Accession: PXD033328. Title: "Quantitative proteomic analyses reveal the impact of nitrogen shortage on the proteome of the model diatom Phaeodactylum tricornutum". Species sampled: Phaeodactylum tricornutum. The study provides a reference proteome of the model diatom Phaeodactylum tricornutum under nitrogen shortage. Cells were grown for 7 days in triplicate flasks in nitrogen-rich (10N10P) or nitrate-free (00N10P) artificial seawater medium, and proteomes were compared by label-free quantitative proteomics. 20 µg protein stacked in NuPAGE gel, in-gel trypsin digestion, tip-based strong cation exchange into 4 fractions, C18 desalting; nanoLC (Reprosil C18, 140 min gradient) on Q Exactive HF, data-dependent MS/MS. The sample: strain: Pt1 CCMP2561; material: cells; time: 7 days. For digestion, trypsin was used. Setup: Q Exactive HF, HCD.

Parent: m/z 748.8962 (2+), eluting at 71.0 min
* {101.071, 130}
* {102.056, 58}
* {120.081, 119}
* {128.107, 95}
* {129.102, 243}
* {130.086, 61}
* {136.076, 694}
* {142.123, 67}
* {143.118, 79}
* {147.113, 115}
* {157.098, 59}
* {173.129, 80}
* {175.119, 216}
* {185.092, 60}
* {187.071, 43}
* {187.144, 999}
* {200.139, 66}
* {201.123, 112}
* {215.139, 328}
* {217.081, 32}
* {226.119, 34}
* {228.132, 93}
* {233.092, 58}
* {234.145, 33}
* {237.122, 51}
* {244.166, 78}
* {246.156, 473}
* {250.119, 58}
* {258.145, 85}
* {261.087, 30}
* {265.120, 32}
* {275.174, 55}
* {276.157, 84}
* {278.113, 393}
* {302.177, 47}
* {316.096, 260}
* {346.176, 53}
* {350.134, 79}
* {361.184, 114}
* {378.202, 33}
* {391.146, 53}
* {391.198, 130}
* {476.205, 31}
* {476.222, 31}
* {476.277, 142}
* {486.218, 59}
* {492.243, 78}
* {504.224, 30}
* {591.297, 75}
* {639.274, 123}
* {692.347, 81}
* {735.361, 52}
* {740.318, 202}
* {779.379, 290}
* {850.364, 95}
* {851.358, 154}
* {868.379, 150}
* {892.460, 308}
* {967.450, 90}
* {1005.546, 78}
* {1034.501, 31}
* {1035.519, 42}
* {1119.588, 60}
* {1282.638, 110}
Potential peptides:
1. TIYNIISTDSLEK 0.99
PTMs: none; Elemental formula: C66H109N15O24; Mass error: +0.6 ppm; Intensity explained: 60%; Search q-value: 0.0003
Labelled peaks:
  187.144 a2
  136.076 immonium Y
  278.113 YN internal
  215.139 b2
  892.460 y8
  779.379 y7
  129.102 y1-H2O
  476.277 y4
  391.198 IYN internal
  147.113 y1
  201.123 IS internal
  1282.638 y11
  228.132 NI internal
  258.145 y2-H2O
  276.157 y2
  692.347 y6
  173.129 IS-CO internal
  1005.546 y9
  492.243 b4
  591.297 y5
  200.139 NI-CO internal
  130.086 y1-NH3
  1119.588 y10
  250.119 YN-CO internal
  102.056 immonium E
  391.146 STDS internal
  378.202 b3
  217.081 TD internal
Another precursor seems to contribute: EGM(ox)YGEYTTDLVQTYDDAR, 3+, precursor 748.32. Ions: y1 175.119, b2 187.071, y2 246.156, y3 361.184, y5 639.274, y6 740.318, y7 868.379, y8 967.450